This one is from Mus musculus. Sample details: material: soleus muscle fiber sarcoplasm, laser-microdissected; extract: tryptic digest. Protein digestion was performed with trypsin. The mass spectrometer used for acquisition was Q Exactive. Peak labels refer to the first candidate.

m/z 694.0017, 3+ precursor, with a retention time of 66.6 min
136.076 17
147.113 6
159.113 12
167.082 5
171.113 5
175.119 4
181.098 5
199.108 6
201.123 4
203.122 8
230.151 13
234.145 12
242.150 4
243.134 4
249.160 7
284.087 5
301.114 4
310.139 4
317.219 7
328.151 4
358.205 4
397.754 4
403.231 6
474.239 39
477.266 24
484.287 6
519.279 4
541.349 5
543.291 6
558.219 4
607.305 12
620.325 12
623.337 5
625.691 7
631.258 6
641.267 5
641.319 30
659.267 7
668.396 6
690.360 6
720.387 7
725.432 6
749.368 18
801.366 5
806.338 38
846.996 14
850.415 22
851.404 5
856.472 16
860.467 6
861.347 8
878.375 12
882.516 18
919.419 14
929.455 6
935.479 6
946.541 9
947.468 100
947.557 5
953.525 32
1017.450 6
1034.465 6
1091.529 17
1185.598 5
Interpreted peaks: y1+ +K = 147.113; y3+ +AV = 317.219; y3++ = 159.113; y5+ +SD = 519.279; y6+ +T = 620.325; y7+ +E = 749.368; y8+ +T = 850.415; y9+ +P = 947.468; y9++ = 474.239; b8+ = 878.375; b10+ +VG = 1034.465; y9-H2O+ = 929.455; y12-NH3+ = 1185.598; b8-NH3+ = 861.347; a2+ = 203.122; int PTE-H2O = 310.139; int PTE = 328.151; int PTETSD = 631.258
Proposed peptides:
1. VMAENEFGVGVPTETSDAVK, very likely
Elemental formula: C89H142N22O33S | Monoisotopic mass: 2078.9830 Da | Mass error: +0.1 ppm | Explained intensity: 39% | Protein match: Titin (Ttn, A2ASS6) | Taxon: Mus musculus | Order not fixed by the main ion series: V1-G8, V9-G10, S16-D17, A18-V19